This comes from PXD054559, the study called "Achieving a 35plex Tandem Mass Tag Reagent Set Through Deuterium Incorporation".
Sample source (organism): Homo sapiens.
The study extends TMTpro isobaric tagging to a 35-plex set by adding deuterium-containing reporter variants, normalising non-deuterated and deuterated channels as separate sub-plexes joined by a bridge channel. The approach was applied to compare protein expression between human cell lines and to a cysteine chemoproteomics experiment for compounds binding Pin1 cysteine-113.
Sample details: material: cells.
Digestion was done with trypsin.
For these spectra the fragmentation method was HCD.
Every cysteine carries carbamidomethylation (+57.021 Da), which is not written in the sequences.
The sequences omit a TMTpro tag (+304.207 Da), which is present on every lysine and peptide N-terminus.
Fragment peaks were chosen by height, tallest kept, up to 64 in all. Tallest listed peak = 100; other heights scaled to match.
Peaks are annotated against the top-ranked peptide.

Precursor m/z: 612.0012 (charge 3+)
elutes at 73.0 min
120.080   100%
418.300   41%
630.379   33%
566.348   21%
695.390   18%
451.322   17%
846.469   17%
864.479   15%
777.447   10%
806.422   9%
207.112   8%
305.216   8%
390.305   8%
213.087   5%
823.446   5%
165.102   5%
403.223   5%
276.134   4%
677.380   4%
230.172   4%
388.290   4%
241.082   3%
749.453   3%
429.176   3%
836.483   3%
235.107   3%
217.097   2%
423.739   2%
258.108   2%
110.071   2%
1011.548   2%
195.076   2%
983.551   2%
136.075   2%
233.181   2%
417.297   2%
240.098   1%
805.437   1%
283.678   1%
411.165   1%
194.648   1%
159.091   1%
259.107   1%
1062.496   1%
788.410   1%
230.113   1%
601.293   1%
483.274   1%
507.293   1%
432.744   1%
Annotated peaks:
451.322 → y1 +K
566.348 → y2 +D
283.678 → y2^2
695.390 → y3 +E
823.446 → y4 +Q
418.300 → b1 +L
630.379 → b3 +PD
777.447 → b4 +F
864.479 → b5 +S
1011.548 → b6 +F
677.380 → y3-H2O
805.437 → y4-H2O
806.422 → y4-NH3
403.223 → y4-H2O^2
846.469 → b5-H2O
390.305 → a1
749.453 → a4
836.483 → a5
983.551 → a6
207.112 → internal FS-CO
213.087 → internal PD
217.097 → internal FS-H2O
230.113 → internal QE-CO
235.107 → internal FS
240.098 → internal QE-H2O
258.108 → internal QE
276.134 → internal FQ
120.080 → imm. F
305.216 → intact tag
Putative peptide: LPDFSFQEDK [99%]
Modifications: only the fixed ones
Formula: C72[13C]14H130N14[15N]4O25
Precursor error: +0.7 ppm
Explained intensity: 90%
Bond coverage: 8 of 9
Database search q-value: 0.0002
Precursor neutral mass: 1832.982 Da